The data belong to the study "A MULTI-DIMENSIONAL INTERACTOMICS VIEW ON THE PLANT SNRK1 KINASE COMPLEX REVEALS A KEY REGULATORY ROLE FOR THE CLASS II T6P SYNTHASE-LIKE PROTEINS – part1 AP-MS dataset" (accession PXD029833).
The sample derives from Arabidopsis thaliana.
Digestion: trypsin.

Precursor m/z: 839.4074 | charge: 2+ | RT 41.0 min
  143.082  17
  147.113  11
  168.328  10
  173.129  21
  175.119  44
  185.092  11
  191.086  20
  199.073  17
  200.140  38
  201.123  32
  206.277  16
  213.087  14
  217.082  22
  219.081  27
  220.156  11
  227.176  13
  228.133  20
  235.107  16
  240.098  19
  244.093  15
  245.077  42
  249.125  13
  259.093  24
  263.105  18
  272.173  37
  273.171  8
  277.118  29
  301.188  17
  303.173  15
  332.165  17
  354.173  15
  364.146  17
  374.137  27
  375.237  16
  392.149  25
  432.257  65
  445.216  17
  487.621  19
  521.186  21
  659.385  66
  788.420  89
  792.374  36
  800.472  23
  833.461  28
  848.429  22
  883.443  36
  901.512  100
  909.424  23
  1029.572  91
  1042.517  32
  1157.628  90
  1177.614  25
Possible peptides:
#1 EDFEQQLENIGSIR (99%)
Formula: C71H112N20O27
Monoisotopic mass: 1676.8006 Da
Share of listed intensity explained: 60%
Cleavages seen: 10 of 13
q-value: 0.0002
Order taken from the database: E1-D2, N9-I10, S12-I13
Identified fragments: 901.512 -> y8; 1029.572 -> y9; 1157.628 -> y10; 788.420 -> y7; 659.385 -> y6; 432.257 -> y4; 175.119 -> y1; 245.077 -> b2; 200.140 -> int. NI-CO; 201.123 -> int. SI; 277.118 -> int. FE; 374.137 -> b3-H2O; 392.149 -> b3; 217.082 -> a2; 521.186 -> b4; 173.129 -> int. SI-CO; 228.133 -> int. NI; 263.105 -> int. DF; 235.107 -> int. DF-CO; 375.237 -> y3; 244.093 -> int. EN; 249.125 -> int. FE-CO